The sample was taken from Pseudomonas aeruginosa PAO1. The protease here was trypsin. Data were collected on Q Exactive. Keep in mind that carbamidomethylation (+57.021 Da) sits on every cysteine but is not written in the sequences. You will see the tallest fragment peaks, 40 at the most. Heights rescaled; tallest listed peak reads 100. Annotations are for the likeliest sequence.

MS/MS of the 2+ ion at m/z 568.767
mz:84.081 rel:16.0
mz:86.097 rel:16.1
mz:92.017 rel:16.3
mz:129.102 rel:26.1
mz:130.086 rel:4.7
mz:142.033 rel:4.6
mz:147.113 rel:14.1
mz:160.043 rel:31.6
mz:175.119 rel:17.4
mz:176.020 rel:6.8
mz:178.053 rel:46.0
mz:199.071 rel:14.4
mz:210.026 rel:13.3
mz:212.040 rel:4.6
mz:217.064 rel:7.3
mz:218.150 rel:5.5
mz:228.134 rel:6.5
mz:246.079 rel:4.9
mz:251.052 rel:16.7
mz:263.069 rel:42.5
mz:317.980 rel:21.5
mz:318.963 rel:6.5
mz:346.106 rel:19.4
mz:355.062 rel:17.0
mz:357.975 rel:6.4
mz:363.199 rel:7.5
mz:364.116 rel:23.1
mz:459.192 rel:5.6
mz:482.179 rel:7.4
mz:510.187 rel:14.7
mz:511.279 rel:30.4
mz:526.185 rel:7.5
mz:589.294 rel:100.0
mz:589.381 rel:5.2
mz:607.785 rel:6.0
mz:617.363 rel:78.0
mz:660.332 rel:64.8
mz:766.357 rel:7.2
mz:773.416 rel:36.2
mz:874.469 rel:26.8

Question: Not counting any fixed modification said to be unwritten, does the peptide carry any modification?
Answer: Yep: oxidation on M1.

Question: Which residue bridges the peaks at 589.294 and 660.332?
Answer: The gap comes to 71.038. The residue that fits is alanine (A), residue mass 71.037.

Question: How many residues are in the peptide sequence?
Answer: The peptide has 10 residues.

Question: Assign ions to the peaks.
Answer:
ion	m/z
y1 +R	175.12
y3 +ST	363.20
y5 +PE	589.29
y6 +A	660.33
y7 +L	773.42
y8 +T	874.47
b2 +M[+15.9949]D	263.07
b3 +T	364.12
b2-CH4SO	199.07
b3-H2O	346.11
b4-H2O	459.19
immonium L/I	86.10

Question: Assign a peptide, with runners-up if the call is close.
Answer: M[+15.9949]DTLAPESTR
Confidence in the match: near certain, 99%
Other candidates: none close

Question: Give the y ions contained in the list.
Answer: y1, y3, y5, y6, y7 and y8.